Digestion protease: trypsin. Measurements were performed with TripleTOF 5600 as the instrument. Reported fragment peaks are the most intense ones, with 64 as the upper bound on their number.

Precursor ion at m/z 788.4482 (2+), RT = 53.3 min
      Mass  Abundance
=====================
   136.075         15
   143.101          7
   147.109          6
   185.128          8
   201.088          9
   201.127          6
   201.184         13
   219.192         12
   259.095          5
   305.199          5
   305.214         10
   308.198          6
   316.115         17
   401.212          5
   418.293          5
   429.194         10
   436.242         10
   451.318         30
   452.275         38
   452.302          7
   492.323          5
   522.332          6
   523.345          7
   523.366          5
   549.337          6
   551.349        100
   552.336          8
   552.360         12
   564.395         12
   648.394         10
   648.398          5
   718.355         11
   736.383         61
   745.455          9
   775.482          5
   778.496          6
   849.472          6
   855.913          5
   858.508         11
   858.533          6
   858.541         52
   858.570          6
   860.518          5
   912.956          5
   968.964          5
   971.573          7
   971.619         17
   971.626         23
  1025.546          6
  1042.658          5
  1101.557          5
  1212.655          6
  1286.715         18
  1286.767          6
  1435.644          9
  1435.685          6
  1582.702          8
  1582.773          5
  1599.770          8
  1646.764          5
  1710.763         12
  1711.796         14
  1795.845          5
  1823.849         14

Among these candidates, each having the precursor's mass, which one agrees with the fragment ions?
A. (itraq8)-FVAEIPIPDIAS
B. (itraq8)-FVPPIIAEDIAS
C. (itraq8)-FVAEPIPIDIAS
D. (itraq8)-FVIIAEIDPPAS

(itraq8)-FVPPIIAEDIAS, listed as B.

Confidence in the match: 99%
Identified fragments:
ion	m/z
b2	551.349
b5	858.541
b1	452.275
b6	971.626
b9	1286.715
AED internal	316.115
y7	718.355
IAED internal	429.194
cleaved tag	305.214
b4	745.455
a2	523.345
y10	1025.546
PPI internal	308.198
b3	648.398
b7	1042.658